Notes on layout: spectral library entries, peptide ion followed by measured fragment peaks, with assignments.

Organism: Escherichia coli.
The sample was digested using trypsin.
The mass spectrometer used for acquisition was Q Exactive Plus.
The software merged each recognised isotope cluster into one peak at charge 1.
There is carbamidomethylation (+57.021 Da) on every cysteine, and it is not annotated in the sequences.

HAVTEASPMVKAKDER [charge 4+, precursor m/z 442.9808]
110.071 5 immonium H
115.770 1
129.102 6
147.113 1
158.543 3
171.113 1 int(AV)
175.119 2 y1
183.293 1
201.105 1 int(PM-CO)
201.122 1 int(VT)
209.103 9 b2
213.087 2
213.159 2
221.084 2
229.101 3 int(PM)
230.114 100
239.095 6
272.173 1
304.162 18 y2
308.173 3 b3
387.541 2 y10^3+
388.181 1
391.207 3 b4-H2O
408.421 1
409.216 1 b4
423.245 6 y7^2+
433.741 1
438.475 1 precursor-H2O^4+
538.260 11 b5
547.280 1 y4
580.812 7 y10^2+
581.305 5 a6
609.301 12 b6
616.325 2 y11^2+
618.319 7 y5
634.150 1
672.349 1
746.416 5 y6
770.420 5
771.435 1
845.481 2 y7
976.523 11 y8
996.593 12
1073.577 71 y9
1276.482 1
Assignment confidence: 99%